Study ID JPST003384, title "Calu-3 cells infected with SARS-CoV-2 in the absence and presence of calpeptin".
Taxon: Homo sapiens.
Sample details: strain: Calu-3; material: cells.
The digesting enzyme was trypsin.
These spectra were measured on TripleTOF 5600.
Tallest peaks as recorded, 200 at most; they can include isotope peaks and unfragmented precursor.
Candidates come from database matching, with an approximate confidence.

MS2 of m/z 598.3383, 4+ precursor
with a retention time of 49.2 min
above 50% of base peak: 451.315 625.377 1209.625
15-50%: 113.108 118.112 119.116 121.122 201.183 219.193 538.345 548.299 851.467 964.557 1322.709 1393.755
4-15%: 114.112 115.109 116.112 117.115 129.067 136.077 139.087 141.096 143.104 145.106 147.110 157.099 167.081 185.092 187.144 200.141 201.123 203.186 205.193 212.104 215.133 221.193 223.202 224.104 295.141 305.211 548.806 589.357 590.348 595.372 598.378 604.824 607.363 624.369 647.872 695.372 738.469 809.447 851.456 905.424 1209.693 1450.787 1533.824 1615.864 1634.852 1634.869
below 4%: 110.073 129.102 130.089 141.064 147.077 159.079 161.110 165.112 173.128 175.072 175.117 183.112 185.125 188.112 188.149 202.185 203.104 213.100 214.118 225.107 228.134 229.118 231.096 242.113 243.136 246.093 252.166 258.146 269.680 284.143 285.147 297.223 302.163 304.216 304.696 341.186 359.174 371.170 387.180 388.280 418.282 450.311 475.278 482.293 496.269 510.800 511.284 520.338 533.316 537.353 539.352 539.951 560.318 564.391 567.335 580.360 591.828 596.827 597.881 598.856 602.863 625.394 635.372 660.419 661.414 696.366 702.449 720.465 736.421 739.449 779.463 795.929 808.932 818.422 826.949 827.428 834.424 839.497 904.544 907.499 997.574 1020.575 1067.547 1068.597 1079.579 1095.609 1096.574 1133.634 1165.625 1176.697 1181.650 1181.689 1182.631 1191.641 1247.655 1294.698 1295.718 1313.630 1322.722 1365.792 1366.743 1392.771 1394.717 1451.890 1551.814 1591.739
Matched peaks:
y1	451.315
y2	538.345
y2^2	269.680
y3	625.377
y4	738.469
y5	839.497
y7	997.574
y9	1181.689
b2^2	304.696
b4	851.467
b5	964.557
b6	1095.609
b6^2	548.299
b7	1209.625
b8	1322.709
b9	1393.755
b10	1450.787
b11	1551.814
b12^2	826.949
y2-H2O	520.338
y3-H2O	607.363
y4-H2O	720.465
b4-NH3	834.424
b7-H2O	1191.641
b11-H2O	1533.824
b12-H2O	1634.869
b12-NH3^2	818.422
internal-AG	129.067
internal-SS-CO	147.077
internal-LS-CO	173.128
internal-SS	175.072
internal-LS-H2O	183.112
internal-TT-H2O	185.092
internal-LS	201.123
internal-TT	203.104
internal-NI	228.134
internal-DL	229.118
internal-LMN	359.174
tag ion	305.211
tag reporter	113.108
tag reporter	114.112
tag reporter	115.109
tag reporter	116.112
tag reporter	117.115
tag reporter	118.112
tag reporter	119.116
tag reporter	121.122
y2 isotope	539.352
b6^2 isotope	548.806
Best candidate: (itraq8)-FRQDLMNIAGTTLSSK(itraq8)
Certainty: 99%
Mods: an iTRAQ 8-plex tag on the N-terminus and an iTRAQ 8-plex tag on K16
Elemental formula: C90[13C]14H176N28[15N]2O31S
Monoisotopic mass: 2389.3249 Da
Intensity explained: 60%
Cleavages seen: 13 of 15
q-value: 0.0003
Source protein: T-complex protein 1 subunit beta (CCT2, P78371)
Species: Homo sapiens
Neutral mass: 2389.324 Da
Residues the ladder does not order: F1-R2, Q3-D4